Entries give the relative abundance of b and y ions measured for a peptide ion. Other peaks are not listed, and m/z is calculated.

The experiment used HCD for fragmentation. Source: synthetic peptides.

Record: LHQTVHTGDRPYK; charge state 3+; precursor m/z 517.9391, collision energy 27
147.113 2 y1
251.150 54 b2
282.169 1 y4++
358.696 18 b6++
379.209 6 b3
407.229 2 y3
409.219 7 b7++
418.717 7 y7++
437.730 1 b8++
487.246 14 y8++
495.244 2 b9++
536.780 3 y9++
563.330 5 y4
573.294 1 b10++
579.325 6 b5
587.304 18 y10++
651.333 100 y11++
678.357 1 y5
703.352 3 b12++
716.384 2 b6
719.863 16 y12++
735.378 14 y6
836.426 22 y7
973.485 4 y8
1173.601 1 y10

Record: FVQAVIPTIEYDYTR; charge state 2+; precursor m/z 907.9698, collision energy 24
175.119 1 y1
247.144 3 b2
276.167 1 y2
375.203 13 b3
439.230 2 y3
446.240 22 b4
545.308 32 b5
554.257 1 y4
579.277 2 y9++
635.819 1 y10++
658.392 17 b6
717.320 1 y5
784.901 2 y13++
846.363 4 y6
856.493 1 b8
959.447 1 y7
969.577 1 b9
1060.495 2 y8
1157.547 100 y9
1270.631 37 y10
1369.700 11 y11
1440.737 8 y12
1568.796 1 y13

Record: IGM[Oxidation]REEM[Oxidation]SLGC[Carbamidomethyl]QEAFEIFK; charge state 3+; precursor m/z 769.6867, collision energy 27
147.113 17 y1
171.113 4 b2
294.181 38 y2
366.671 2 b6++
407.265 20 y3
440.189 18 b7++
483.705 41 b8++
506.261 4 y8++
536.308 20 y4
540.247 9 b9++
568.757 13 b10++
586.276 14 y9++
603.292 9 b5
648.773 3 b11++
671.329 3 y11++
683.376 32 y5
712.802 11 b12++
732.334 14 b6
754.413 55 y6
777.323 12 b13++
812.842 7 b14++
879.370 17 b7
883.456 61 y7
886.376 5 b15++
950.897 3 b16++
966.402 42 b8
1011.515 45 y8
1079.486 33 b9
1097.484 9 y18++
1136.507 28 b10
1171.545 24 y9
1228.567 100 y10
1296.538 9 b11
1341.651 7 y11
1428.683 4 y12

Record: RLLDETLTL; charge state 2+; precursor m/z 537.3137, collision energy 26
132.102 16 y1
233.150 63 y2
270.192 1 b2
314.177 1 b5++
346.234 2 y3
364.701 3 b6++
383.277 2 b3
421.243 3 b7++
471.766 32 b8++
498.303 4 b4
627.346 9 b5
728.394 38 b6
841.478 100 b7
942.525 26 b8

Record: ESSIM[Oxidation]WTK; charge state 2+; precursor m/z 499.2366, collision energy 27
147.113 22 y1
217.082 6 b2
248.160 22 y2
291.141 1 y4++
304.114 1 b3
347.683 12 y5++
391.199 13 y6++
434.240 45 y3
434.715 4 y7++
564.233 1 b5
581.275 100 y4
694.359 20 y5
781.391 32 y6
868.423 7 y7

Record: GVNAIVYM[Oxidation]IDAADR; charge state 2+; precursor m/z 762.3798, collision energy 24
136.074 1 imm Y
157.097 5 b2
175.119 6 y1
271.140 29 b3
290.146 5 y2
342.177 80 b4
361.183 6 y3
404.187 1 y7++
432.220 12 y4
455.261 41 b5
485.719 2 y8++
535.253 2 y9++
547.247 16 y5
554.330 20 b6
591.795 3 y10++
627.313 1 y11++
660.331 15 y6
684.335 3 y12++
717.393 4 b7
733.869 1 y13++
807.367 21 y7
864.428 4 b8
970.430 80 y8
977.512 2 b9
1069.498 100 y9
1092.539 1 b10
1163.577 1 b11
1182.582 26 y10
1234.614 1 b12
1253.620 6 y11
1349.641 1 b13
1367.662 2 y12

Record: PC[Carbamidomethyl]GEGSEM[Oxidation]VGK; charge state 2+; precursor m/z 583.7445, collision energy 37
147.113 30 y1
204.134 97 y2
258.091 100 b2
303.203 27 y3
315.112 12 b3
444.155 37 b4
450.238 14 y4
717.251 26 b7
723.334 42 y7
909.398 93 y9
1069.429 54 y10

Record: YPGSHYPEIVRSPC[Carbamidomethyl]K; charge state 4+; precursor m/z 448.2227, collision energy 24
147.113 7 y1
261.123 5 b2
271.622 2 b5++
353.153 3 b6++
362.531 7 y9+++
416.885 2 y10+++
430.245 5 y7++
462.571 2 y11+++
462.898 1 b12+++
491.582 2 y12+++
494.766 2 y8++
510.589 20 y13+++
542.236 9 b5
542.940 100 y14+++
624.824 5 y10++
705.299 1 b6
736.869 1 y12++
746.398 1 y6

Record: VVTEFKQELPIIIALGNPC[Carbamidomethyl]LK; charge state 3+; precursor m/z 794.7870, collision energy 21
147.113 12 y1
199.144 3 b2
260.197 5 y2
493.279 7 y9++
517.280 16 y4
537.795 10 b9++
586.322 21 b10++
631.323 20 y5
642.864 35 b11++
654.889 7 y12++
688.345 100 y6
699.406 65 b12++
755.948 47 b13++
791.466 76 b14++
801.429 39 y7
848.008 11 b15++
872.466 41 y8
985.550 25 y9
1074.583 29 b9
1098.634 6 y10
1284.720 8 b11

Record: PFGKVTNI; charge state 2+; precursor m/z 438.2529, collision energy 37
132.102 100 y1
245.128 67 b2
246.145 21 y2
302.150 24 b3
347.193 26 y3
430.245 73 b4
529.313 35 b5
631.377 67 y6
778.446 61 y7